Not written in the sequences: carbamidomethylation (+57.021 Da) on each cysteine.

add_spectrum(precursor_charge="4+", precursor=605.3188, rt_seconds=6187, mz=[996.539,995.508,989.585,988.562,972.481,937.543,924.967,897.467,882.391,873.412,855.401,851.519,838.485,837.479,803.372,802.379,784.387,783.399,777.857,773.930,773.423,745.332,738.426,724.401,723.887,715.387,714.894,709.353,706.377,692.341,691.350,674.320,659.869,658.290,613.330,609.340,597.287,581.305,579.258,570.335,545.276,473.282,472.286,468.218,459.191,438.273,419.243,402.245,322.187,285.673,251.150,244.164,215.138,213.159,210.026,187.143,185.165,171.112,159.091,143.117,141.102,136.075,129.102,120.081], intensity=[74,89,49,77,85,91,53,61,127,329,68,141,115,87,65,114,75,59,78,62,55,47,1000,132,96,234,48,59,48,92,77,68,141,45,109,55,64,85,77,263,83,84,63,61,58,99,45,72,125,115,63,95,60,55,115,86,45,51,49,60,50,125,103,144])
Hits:
1) KSPTMEQAVQTASAHLPAPAAVGR (99%)
Calculated mass: 2417.2485 Da | Cleavages seen: 13 of 23 | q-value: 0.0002 | Protein: Protein LSM14 homolog A (LSM14A, Q8ND56) | Residues: 191-214 | Precursor neutral mass: 2417.246 Da | Order not shown by the fragments: K1-M5, A12-A14, P17-A18, A21-R24
Identified fragments:
m/z 402.245: y4
m/z 473.282: y5
m/z 570.335: y6
m/z 285.673: y6++
m/z 738.426: y8
m/z 851.519: y9
m/z 988.562: y10
m/z 609.340: y13++
m/z 659.869: y14++
m/z 723.887: y15++
m/z 773.423: y16++
m/z 545.276: b5
m/z 674.320: b6
m/z 802.379: b7
m/z 873.412: b8
m/z 972.481: b9
m/z 784.387: b15++
m/z 924.967: b18++
m/z 714.894: y15-H2O++
m/z 715.387: y15-NH3++
m/z 855.401: b8-H2O
m/z 143.117: int AV-CO
m/z 171.112: int AV
m/z 251.150: int HL
m/z 322.187: int AHL
m/z 459.191: int PTME
m/z 658.290: int PTMEQA
m/z 773.930: y16++ isotope

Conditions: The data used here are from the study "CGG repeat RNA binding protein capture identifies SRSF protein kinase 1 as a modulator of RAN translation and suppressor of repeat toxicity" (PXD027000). Sampled organism(s): Homo sapiens. The protease used was trypsin. Tandem mass spectra were obtained on Orbitrap Fusion by means of HCD fragmentation.